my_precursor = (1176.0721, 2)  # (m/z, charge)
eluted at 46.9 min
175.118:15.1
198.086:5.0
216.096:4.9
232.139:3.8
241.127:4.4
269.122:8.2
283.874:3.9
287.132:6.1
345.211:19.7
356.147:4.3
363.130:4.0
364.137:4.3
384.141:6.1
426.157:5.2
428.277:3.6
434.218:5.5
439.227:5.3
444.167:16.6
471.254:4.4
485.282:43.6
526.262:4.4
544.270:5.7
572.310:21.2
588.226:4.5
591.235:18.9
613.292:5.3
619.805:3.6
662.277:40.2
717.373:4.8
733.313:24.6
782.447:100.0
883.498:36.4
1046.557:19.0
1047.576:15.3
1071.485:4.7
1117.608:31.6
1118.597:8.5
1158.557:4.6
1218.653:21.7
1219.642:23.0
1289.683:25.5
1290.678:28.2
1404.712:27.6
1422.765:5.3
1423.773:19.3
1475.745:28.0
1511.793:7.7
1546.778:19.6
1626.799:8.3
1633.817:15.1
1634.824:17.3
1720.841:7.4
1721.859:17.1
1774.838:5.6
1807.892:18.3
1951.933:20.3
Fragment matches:
* 782.447 = y8
* 485.282 = y5
* 883.498 = y9
* 1117.608 = y11
* 1290.678 = y13+i
* 1475.745 = y15
* 1404.712 = y14
* 1289.683 = y13
* 1218.653 = y12
* 572.310 = y6
* 1951.933 = y21
* 1546.778 = y16
* 1046.557 = y10
* 1807.892 = y19
* 1634.824 = y17+i
* 175.118 = y1
* 1633.817 = y17
* 269.122 = b4-H2O
* 1720.841 = y18
* 287.132 = b4
* 544.270 = b7
* 613.292 = b8-H2O
* 439.227 = b6-H2O
* 198.086 = b3-H2O
* 216.096 = b3
* 526.262 = b7-H2O
Putative IDs:
#1 GGTALGSSSSAADATAYTPLSPAAAR - 99%
PTMs: none
Elemental formula: C98H159N29O38
Theoretical neutral mass: 2350.1401 Da
Mass error: -4.4 ppm
Bonds covered: 18 of 25
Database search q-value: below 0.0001
Protein match: C2H2-type domain-containing protein (PTTT1_LOCUS8140, A0A8J9S3P4)
Organism: Phaeodactylum tricornutum
Measured neutral mass: 2350.130 Da
Order not shown by the fragments: G1-T3, G6-S7, P19-L20, P22-A25

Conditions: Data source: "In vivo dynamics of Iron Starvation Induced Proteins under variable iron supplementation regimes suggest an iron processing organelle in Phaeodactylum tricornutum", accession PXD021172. The sample material stems from Phaeodactylum tricornutum. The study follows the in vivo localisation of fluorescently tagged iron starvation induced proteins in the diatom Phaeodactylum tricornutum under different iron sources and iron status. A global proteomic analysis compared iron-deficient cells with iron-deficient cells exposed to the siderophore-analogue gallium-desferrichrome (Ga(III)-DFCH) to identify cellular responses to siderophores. Conditions of this sample: material: cells. Digestion protease: trypsin. Measurements were performed with Q Exactive Plus as the instrument.